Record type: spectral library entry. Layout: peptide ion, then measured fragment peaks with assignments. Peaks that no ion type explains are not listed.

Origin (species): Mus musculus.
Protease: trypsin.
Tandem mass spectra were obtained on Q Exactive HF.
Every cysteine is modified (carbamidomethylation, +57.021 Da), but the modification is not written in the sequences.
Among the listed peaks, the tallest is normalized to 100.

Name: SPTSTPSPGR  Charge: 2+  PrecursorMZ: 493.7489
157.097 35 a2+
171.113 10 int PT-CO
175.119 12 y1+
181.096 4 int PT-H2O
185.092 27 b2+
199.108 8 int PT
224.103 12 int SPG-H2O
242.113 3 int SPG
257.143 8 y5++
268.129 16 b3-H2O+
286.140 11 b3+
312.167 21 y3-NH3+
329.193 16 y3+
355.161 6 b4-H2O+
416.226 10 y4+
456.210 4 b5-H2O+
496.254 6 y5-NH3+
513.278 100 y5+
596.314 5 y6-H2O+
614.326 22 y6+
683.342 4 y7-H2O+
701.358 46 y7+
784.391 4 y8-H2O+
802.405 45 y8+
899.458 4 y9+
Reliability: confident